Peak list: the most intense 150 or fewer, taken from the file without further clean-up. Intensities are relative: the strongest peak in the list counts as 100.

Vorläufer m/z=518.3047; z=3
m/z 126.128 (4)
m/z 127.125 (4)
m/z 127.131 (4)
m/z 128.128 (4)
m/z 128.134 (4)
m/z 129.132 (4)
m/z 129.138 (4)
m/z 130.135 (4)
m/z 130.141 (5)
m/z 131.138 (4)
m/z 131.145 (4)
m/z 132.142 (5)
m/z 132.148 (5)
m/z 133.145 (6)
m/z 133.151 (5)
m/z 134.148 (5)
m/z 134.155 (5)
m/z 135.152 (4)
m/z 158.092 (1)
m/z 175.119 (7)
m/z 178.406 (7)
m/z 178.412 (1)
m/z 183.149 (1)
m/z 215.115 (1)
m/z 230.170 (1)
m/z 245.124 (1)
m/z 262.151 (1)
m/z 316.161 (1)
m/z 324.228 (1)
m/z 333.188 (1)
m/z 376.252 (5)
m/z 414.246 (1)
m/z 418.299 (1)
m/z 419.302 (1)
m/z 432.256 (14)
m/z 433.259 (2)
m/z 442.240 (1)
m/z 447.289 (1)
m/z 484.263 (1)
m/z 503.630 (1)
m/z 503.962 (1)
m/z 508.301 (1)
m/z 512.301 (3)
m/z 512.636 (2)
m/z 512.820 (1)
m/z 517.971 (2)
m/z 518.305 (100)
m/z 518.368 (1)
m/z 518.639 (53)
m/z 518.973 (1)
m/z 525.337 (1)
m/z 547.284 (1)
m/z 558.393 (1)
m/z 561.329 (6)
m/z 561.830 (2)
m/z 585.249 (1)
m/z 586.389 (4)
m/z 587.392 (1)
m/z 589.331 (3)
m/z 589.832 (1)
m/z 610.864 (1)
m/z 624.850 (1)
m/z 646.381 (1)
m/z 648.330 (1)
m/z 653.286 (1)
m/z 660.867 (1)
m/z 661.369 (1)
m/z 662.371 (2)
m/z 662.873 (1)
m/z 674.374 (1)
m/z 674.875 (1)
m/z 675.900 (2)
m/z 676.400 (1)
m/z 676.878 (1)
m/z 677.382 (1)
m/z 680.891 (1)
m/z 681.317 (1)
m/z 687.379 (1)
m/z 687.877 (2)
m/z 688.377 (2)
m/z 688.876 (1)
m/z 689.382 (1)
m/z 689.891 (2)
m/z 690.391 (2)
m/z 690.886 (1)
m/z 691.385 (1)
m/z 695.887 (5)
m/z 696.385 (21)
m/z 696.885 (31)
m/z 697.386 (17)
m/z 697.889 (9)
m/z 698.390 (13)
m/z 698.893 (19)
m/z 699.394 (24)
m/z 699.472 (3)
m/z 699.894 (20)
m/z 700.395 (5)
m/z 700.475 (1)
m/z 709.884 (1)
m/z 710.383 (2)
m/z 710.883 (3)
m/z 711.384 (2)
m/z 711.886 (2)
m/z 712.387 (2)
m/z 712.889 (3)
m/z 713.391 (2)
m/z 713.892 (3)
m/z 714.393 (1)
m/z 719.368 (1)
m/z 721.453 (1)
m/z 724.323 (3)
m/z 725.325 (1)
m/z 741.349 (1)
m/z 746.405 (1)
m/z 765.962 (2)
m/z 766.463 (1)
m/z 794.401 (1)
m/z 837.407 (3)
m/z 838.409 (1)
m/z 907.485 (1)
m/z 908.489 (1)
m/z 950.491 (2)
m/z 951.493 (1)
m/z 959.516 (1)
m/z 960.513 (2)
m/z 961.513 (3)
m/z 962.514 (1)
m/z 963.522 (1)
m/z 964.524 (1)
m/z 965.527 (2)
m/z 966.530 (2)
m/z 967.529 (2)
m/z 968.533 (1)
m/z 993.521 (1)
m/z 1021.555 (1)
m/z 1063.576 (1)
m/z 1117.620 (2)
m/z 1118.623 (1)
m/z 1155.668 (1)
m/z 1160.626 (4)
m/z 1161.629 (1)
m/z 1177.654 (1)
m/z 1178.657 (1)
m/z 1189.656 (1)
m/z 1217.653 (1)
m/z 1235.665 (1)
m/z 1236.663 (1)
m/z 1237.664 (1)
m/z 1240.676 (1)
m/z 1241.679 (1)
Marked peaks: none
Best match: no confident match

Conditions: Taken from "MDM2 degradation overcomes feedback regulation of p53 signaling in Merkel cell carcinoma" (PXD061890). Biological source: Homo sapiens. Protein cleavage by trypsin. Note that the data were acquired on Orbitrap Fusion Lumos with HCD fragmentation.